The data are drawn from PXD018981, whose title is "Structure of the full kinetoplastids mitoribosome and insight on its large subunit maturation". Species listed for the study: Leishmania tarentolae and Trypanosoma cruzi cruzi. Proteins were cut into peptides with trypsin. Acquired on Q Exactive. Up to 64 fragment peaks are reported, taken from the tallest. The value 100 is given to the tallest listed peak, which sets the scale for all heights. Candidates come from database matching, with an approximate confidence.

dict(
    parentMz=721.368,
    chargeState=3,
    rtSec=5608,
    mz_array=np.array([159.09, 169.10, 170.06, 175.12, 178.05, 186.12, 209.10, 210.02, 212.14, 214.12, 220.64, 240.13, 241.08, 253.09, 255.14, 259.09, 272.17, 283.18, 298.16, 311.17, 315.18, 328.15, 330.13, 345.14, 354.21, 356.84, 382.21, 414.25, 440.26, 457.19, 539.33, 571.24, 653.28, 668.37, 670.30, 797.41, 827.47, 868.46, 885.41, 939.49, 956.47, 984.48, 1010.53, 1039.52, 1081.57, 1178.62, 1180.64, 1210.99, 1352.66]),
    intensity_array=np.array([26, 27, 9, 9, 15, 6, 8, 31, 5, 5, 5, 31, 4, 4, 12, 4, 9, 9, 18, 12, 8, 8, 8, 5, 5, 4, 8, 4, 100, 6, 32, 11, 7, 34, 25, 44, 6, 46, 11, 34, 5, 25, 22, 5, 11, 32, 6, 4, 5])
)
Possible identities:
#1 WKPETENVPAAAAEEVPAPR: 0.99
Elemental formula: C96H148N26O31 | Calculated mass: 2161.0804 Da | Bond coverage: 13 of 19 | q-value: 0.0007 | Source protein: Dihydrolipoamide acetyltransferase component of pyruvate dehydrogenase complex (LtaPh_3627200, A0A640KUM4) | Residues: 111-130 | Measured neutral mass: 2161.082 Da | Cleavage: one end was not made by the enzyme
Explained peaks: 175.12 y1+, 272.17 y2+, 440.26 y4+, 220.64 y4++, 539.33 y5+, 668.37 y6+, 797.41 y7+, 868.46 y8+, 939.49 y9+, 1010.53 y10+, 1081.57 y11+, 1178.62 y12+, 315.18 b2+, 885.41 b7+, 984.48 b8+, 255.14 y2-NH3+, 298.16 b2-NH3+, 169.10 int. PA, 186.12 int. NV-CO, 214.12 int. NV, 240.13 int. PAA, 241.08 int. EE-H2O, 259.09 int. EE, 311.17 int. NVP, 328.15 int. PET, 330.13 int. AEE, 345.14 int. TEN, 382.21 int. NVPA, 457.19 int. PETE, 571.24 int. PETEN, 670.30 int. PETENV, 159.09 W immonium